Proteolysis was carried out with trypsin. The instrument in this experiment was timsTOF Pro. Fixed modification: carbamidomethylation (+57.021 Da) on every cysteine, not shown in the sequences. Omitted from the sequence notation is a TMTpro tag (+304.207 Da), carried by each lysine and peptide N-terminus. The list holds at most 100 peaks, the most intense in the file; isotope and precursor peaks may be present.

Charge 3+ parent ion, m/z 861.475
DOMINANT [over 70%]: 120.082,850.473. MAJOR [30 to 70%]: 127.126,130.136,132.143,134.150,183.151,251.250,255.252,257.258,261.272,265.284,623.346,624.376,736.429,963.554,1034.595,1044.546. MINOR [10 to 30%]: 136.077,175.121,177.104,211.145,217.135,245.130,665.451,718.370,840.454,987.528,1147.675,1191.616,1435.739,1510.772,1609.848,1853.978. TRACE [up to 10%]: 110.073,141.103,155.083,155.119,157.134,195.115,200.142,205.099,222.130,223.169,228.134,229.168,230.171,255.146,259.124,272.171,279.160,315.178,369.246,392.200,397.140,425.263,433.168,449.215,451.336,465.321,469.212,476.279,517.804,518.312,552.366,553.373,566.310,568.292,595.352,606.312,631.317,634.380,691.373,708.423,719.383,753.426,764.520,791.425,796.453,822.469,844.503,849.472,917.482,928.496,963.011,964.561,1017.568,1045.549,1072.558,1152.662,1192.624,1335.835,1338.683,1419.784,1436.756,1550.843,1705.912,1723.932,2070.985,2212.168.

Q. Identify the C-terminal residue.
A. Arginine, written R.

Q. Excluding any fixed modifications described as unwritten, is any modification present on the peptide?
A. None.

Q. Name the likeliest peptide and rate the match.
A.
1) NGFLNLALPFFGFSEPLAAPR (0.99)

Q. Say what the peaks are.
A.
175.121	y1
272.171	y2
624.376	y6
753.426	y7
840.454	y8
987.528	y9
1044.546	y10
1191.616	y11
1338.683	y12
1435.739	y13
718.370	y13(2+)
476.279	b2
623.346	b3
736.429	b4
850.473	b5
963.554	b6
1034.595	b7
1147.675	b8
255.146	y2-NH3
1017.568	b7-NH3
595.352	a3
177.104	internal GF-CO
183.151	internal LP-CO
205.099	internal GF
211.145	internal LP
217.135	internal PF-CO
228.134	internal LN
245.130	internal PF
449.215	internal PFFG
120.082	immonium F
127.126	reporter
130.136	reporter
132.143	reporter
134.150	reporter
964.561	b6+i
1045.549	y10+i
1192.624	y11+i

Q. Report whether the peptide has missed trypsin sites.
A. No missed cleavages.

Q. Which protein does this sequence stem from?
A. Ubiquitin-like modifier-activating enzyme 1 (Uba1, G3IBG3), residues 924 to 944.

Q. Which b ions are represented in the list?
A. b2, b3, b4, b5, b6, b7 and b8.